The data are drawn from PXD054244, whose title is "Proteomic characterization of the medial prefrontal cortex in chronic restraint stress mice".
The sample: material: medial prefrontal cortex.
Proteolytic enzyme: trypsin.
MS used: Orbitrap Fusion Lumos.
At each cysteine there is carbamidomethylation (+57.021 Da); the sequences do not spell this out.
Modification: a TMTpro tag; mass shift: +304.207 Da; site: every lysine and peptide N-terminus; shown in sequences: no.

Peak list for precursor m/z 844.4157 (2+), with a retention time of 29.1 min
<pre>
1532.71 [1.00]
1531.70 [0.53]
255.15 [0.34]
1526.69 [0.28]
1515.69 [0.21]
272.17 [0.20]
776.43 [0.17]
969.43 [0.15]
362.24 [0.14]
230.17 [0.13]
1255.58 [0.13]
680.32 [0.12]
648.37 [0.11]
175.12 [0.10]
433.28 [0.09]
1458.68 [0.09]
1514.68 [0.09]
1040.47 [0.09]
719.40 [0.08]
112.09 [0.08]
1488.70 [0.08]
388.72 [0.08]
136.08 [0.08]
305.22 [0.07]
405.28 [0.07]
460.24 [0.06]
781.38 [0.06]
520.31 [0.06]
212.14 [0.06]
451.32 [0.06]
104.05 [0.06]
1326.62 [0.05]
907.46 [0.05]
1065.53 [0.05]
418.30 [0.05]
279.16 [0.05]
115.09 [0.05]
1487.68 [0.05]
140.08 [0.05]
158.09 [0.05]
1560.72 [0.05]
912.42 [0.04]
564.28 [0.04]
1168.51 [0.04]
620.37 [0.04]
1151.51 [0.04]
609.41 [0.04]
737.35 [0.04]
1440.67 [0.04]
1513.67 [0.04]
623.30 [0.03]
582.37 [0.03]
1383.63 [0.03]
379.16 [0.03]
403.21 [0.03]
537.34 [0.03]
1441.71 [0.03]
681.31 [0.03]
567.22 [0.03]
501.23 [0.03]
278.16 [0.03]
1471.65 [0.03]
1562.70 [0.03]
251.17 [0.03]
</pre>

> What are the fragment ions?
104.05 = Imm-M, 112.09 = Imm-R-NH3, 136.08 = Imm-Y, 158.09 = y1-NH3, 175.12 = y1, 255.15 = y2-NH3, 272.17 = y2, 305.22 = cleaved tag, 362.24 = b1, 379.16 = internal-TGYG, 403.21 = y3, 405.28 = a2, 433.28 = b2, 460.24 = y4, 520.31 = b3, 620.37 = a4, 623.30 = y5, 648.37 = b4, 680.32 = y6, 719.40 = b5, 776.43 = b6, 781.38 = y7, 907.46 = b7, 912.42 = y8, 969.43 = y9, 1040.47 = y10, 1065.53 = b9, 1151.51 = y11-NH3, 1255.58 = y12, 1326.62 = y13

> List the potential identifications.
#1 GASQAGMTGYGMPR - 0.99

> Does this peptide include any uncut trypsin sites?
No missed cleavages.

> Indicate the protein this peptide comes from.
Transgelin-2 (Tagln2, Q9WVA4), residues 183 to 196 (other genes whose proteins hold it: 1).

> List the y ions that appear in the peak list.
y1, y2, y3, y4, y5, y6, y7, y8, y9, y10, y12 and y13.

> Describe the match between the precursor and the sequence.
With a calculated m/z of 844.4144, the error comes to +1.5 ppm.